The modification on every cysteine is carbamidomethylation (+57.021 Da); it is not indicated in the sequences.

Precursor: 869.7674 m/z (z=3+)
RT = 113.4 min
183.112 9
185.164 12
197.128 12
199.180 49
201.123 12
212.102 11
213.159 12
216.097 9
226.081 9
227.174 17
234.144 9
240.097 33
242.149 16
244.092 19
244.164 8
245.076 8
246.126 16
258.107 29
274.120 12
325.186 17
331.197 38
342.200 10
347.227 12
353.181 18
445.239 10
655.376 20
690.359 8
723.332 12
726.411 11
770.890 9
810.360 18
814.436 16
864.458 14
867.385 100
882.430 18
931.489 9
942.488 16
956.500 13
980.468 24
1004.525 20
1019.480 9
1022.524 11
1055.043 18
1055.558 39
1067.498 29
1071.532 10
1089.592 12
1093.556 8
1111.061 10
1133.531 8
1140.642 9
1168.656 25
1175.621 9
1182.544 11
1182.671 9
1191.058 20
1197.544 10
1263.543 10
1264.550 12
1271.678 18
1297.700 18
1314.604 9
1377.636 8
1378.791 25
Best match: LIDEVDRTLLENESLGSSCESLK
Match probability: 0.98
Other contenders: none found
Modified residues: only the fixed ones
Formula: C108H183N29O43S
Theoretical neutral mass: 2606.2745 Da
Error: +2.2 ppm
Explained intensity: 46%
Bonds covered: 13 of 22
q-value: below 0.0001
Organism: Sparus aurata
Peak assignments:
y8	867.385
a2	199.180
b9	1055.558
y10	1067.498
b10	1168.656
y9	980.468
y21^2	1191.058
int(EN)	244.092
y7	810.360
b11	1297.700
b2	227.174
b8	942.488
y6	723.332
int(SL)	201.123
y3	347.227
y21-17^2	1182.544
b3	342.200
b13^2	770.890
int(SL-18)	183.112
int(EN-18)	226.081
y18^2	1019.480
int(EN-28)	216.097
int(DE)	245.076
y20^2	1133.531

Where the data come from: The biological source of the sample is Sparus aurata. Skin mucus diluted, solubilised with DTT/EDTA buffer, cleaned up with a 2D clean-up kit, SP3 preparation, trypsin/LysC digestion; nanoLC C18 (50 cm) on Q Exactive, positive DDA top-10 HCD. Sample conditions: material: skin mucus; treatment: hypoxia. The peptides come from proteins digested with trypsin. The mass spectrometer was Q Exactive.